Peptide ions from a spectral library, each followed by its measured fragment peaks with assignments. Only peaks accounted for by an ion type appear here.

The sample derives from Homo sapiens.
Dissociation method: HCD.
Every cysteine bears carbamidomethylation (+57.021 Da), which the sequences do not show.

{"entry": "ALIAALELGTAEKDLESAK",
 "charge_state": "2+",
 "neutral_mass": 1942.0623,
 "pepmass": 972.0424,
 "mass_to_charge": [129.103, 130.087, 147.113, 157.134, 185.129, 218.150, 256.165, 298.213, 305.182, 369.250, 385.209, 412.291, 434.225, 440.287, 525.378, 547.309, 553.371, 662.334, 682.415, 752.404, 787.920, 790.430, 795.499, 823.439, 852.523, 879.973, 919.466, 963.036, 963.529, 990.512, 1006.597, 1091.559, 1148.582, 1261.661, 1390.707, 1396.766, 1503.788, 1638.901],
 "rel_int": [22, 8, 33, 21, 31, 18, 14, 40, 50, 33, 9, 15, 19, 72, 9, 32, 36, 16, 65, 13, 12, 19, 31, 24, 9, 27, 21, 41, 63, 25, 9, 24, 100, 46, 36, 12, 22, 11],
 "ion": ["y1-18", "y1-17", "y1", "a2", "b2", "y2", "int. IAA", "b3", "y3", "b4", "int. AALE", "a5", "y4", "b5", "a6", "y5", "b6", "y6", "b7", "y14^2", "y15^2", "y7", "b8", "y16^2", "b9", "y17^2", "y8", "precursor-18^2", "precursor-17^2", "y9", "b11-18", "y10", "y11", "y12", "y13", "b14", "y14", "b16"]}
Match confidence: almost certain

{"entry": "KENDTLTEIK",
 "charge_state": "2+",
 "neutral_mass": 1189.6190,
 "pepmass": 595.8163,
 "mass_to_charge": [129.102, 130.086, 147.113, 231.097, 240.134, 241.117, 258.144, 260.196, 371.229, 372.185, 389.238, 392.696, 487.215, 490.287, 586.810, 587.306, 684.312, 701.347, 704.419, 784.386, 802.395, 819.444, 914.413, 931.434, 933.486, 1044.517, 1062.522],
 "rel_int": [100, 26, 63, 5, 25, 6, 7, 69, 7, 6, 9, 4, 6, 20, 7, 49, 5, 6, 19, 8, 7, 7, 17, 54, 46, 21, 57],
 "ion": ["y1-18", "y1-17", "y1", "int. TE", "b2-18", "b2-17", "b2", "y2", "y3-18", "b3", "y3", "b7-18^2", "b4", "y4", "precursor-18^2", "precursor-17^2", "b6-17", "b6", "y6", "b7-18", "b7", "y7", "b8-17", "b8", "y8", "b9", "y9"]}
Match confidence: almost certain

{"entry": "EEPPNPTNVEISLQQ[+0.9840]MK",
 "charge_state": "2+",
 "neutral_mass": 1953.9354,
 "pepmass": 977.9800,
 "mass_to_charge": [129.102, 130.087, 147.113, 212.103, 231.096, 241.082, 258.108, 259.092, 278.153, 309.155, 338.135, 389.186, 407.198, 621.300, 648.342, 735.368, 800.402, 839.930, 840.421, 848.444, 848.933, 960.451, 1076.562, 1388.707, 1599.798],
 "rel_int": [2, 1, 5, 4, 2, 1, 2, 8, 8, 25, 1, 2, 2, 1, 1, 7, 2, 3, 5, 24, 100, 2, 3, 14, 2],
 "ion": ["y1-18", "y1-17", "y1", "int. PN", "a2", "b2-18", "int. QQ[+0.9840]", "b2", "y2", "int. PPN", "b3-18", "y3-18", "y3", "int. PPNPTN", "y5", "y6", "y14^2", "y15-18^2", "y15-17^2", "y7", "y15^2", "b9-18", "y9", "y12", "y14"]}
Match confidence: highly likely

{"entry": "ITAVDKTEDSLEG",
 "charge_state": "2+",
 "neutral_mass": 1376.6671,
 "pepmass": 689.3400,
 "mass_to_charge": [173.093, 173.129, 187.072, 187.144, 197.129, 201.124, 205.082, 215.139, 243.134, 244.131, 268.166, 272.161, 286.142, 286.176, 318.167, 330.165, 346.125, 357.250, 385.245, 387.187, 445.196, 487.242, 500.273, 521.758, 530.762, 578.299, 587.305, 587.806, 628.363, 642.822, 651.826, 680.835, 729.414, 858.454, 878.412, 973.476, 993.437, 1042.508, 1060.518, 1092.511, 1155.591, 1163.543, 1173.599, 1264.593],
 "rel_int": [3, 4, 100, 41, 20, 2, 38, 61, 11, 1, 36, 3, 2, 14, 7, 3, 1, 12, 13, 2, 4, 1, 6, 13, 12, 12, 8, 9, 3, 8, 15, 4, 4, 6, 3, 10, 21, 16, 34, 9, 11, 33, 33, 7],
 "ion": ["int. TA", "int. SL-28", "y2-18", "a2", "b2-18", "int. SL", "y2", "b2", "int. LE", "int. DK", "b3-18", "int. TAV", "int. AVD", "b3", "y3", "int. SLE", "int. TED", "a4", "b4", "y4-18", "int. EDSL", "b9^2", "b5", "b10-18^2", "b10^2", "b11-18^2", "b11^2", "b11^2+i", "b6", "b12-18^2", "b12^2", "precursor-17^2", "b7", "b8", "y8", "b9", "y9", "b10-18", "b10", "y10", "b11-18", "y11", "b11", "y12"]}
Match confidence: almost certain